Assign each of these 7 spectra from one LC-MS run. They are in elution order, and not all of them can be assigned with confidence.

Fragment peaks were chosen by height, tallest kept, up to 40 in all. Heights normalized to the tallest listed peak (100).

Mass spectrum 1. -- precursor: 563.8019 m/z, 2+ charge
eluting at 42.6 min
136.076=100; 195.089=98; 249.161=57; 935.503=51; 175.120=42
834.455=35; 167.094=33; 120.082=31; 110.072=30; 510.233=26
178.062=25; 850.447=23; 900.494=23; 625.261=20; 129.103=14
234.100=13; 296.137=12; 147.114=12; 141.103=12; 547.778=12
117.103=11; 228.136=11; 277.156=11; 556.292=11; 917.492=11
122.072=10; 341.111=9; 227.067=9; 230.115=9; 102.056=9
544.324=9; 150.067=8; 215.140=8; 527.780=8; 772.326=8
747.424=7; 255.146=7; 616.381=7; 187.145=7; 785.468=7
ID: YIYQQNGIK, probability 0.90
PTMs: none
Calculated monoisotopic mass: 1125.5819 Da
Labelled peaks: y1-H2O (129.103), imm. Y (136.076), y1 (147.114), a2 (249.161), b2 (277.156), y7 (850.447)

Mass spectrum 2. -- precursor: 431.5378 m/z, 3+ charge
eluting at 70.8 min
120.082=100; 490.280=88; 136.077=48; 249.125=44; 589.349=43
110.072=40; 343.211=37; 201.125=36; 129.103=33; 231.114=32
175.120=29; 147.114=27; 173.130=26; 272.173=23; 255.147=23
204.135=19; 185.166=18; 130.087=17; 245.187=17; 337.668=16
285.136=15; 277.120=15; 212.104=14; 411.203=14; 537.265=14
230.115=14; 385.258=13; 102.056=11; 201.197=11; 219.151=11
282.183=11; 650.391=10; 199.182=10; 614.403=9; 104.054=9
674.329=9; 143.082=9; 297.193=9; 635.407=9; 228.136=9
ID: NEDIFHFQDK, probability 0.90
PTMs: none
Calculated monoisotopic mass: 1291.5833 Da
Labelled peaks: imm. E (102.056), imm. H (110.072), imm. F (120.082), y1-H2O (129.103), y1-NH3 (130.087), y1 (147.114), y5(2+) (337.668), y6(2+) (411.203), y4 (537.265), y5 (674.329)

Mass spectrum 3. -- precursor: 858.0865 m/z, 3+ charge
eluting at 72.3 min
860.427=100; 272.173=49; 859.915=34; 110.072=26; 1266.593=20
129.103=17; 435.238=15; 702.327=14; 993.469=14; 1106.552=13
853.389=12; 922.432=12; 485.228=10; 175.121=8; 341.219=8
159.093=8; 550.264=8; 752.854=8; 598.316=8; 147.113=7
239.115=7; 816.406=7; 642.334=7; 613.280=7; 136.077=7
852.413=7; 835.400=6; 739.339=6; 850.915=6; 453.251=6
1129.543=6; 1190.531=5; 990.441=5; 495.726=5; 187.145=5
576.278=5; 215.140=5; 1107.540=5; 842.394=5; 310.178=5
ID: WKDESRPWVVVAEHNYGEGSAR, probability 0.90
PTMs: none
Calculated monoisotopic mass: 2571.2255 Da
Labelled peaks: imm. H (110.072), imm. Y (136.077), imm. W (159.093), y1 (175.121), y9(2+) (495.726), y6 (576.278), b10(2+) (642.334), y7 (739.339), precursor-NH3(3+) (852.413), y8 (853.389), b14(2+) (860.427), y9 (990.441), y20(2+) (1129.543), y11 (1190.531)

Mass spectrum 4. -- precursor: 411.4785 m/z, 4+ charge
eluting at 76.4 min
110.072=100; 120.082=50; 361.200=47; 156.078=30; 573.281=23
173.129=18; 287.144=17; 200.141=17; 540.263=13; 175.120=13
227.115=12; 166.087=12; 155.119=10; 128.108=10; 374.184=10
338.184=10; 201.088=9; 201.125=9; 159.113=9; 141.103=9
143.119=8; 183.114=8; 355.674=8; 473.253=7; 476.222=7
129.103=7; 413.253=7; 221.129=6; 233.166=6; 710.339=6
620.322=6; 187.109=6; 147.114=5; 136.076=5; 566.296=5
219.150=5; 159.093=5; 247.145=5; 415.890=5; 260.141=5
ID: NIGIHSVVIHPDWR, probability 0.90
PTMs: none
Calculated monoisotopic mass: 1641.8740 Da
Labelled peaks: imm. H (110.072), imm. W (159.093), internal SV-CO (159.113), y1 (175.120), internal SV (187.109), a2 (200.141), y4(2+) (287.144), internal IHS (338.184), y5(2+) (355.674), y2 (361.200), y10(3+) (415.890), y4 (573.281), y5 (710.339)

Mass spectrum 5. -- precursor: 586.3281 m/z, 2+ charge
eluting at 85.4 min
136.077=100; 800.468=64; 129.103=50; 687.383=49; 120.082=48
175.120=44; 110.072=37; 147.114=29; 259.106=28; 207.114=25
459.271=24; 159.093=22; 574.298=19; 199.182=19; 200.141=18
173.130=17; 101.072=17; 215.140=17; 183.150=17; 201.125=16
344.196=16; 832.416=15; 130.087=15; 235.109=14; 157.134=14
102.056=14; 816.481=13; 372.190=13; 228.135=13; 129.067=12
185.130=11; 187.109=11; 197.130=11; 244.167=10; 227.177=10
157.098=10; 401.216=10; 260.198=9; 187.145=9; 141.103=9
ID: GSNILLDNIGR, probability 0.99
PTMs: none
Calculated monoisotopic mass: 1170.6357 Da
Labelled peaks: y1 (175.120), b3 (259.106), y6(2+) (344.196), b4 (372.190), y4 (459.271), y5 (574.298), y6 (687.383), y7 (800.468)

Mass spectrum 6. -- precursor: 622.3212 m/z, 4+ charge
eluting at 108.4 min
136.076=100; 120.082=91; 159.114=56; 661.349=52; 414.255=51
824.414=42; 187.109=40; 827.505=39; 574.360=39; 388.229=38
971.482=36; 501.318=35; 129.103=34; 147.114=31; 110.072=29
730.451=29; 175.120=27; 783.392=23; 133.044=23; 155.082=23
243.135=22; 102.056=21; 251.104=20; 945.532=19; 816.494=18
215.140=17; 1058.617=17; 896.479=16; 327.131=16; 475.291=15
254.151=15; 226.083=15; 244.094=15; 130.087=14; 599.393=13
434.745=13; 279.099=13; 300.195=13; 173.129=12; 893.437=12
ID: ENTEGEYSGIEHTIVPGVVQSIK, probability 0.90
PTMs: none
Calculated monoisotopic mass: 2485.2336 Da
Labelled peaks: a1 (102.056), imm. H (110.072), y1-H2O (129.103), y1-NH3 (130.087), imm. Y (136.076), y1 (147.114), b2-H2O (226.083), b2 (244.094), internal VPG (254.151), b3-H2O (327.131), y8(2+) (414.255), y4 (475.291), y5 (574.360), y7 (730.451), y8 (827.505)

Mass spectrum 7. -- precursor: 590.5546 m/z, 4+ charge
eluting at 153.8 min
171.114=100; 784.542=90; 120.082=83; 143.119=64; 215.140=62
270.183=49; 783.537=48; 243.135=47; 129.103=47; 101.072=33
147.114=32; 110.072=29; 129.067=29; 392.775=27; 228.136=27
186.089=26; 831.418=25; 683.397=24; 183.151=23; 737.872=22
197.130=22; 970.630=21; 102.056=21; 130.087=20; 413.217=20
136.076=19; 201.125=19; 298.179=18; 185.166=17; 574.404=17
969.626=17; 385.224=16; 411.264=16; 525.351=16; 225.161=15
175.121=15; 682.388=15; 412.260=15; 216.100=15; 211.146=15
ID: LELGGIDPTEELKQFFEHEK, probability 0.60
Labelled peaks: imm. Q (101.072), imm. E (102.056), imm. H (110.072), imm. F (120.082), y1-H2O (129.103), y1-NH3 (130.087), y1 (147.114), a2 (215.140), internal LGG (228.136), b2 (243.135), y3 (413.217), y13(2+) (831.418)

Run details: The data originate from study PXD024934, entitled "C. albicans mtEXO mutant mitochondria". Derived from Candida albicans. The sample: material: isolated mitochondria; extract: FASP trypsin digest. The proteins had been digested by trypsin. The peptide ions were fragmented by HCD; the mass spectrometer was LTQ Orbitrap Elite.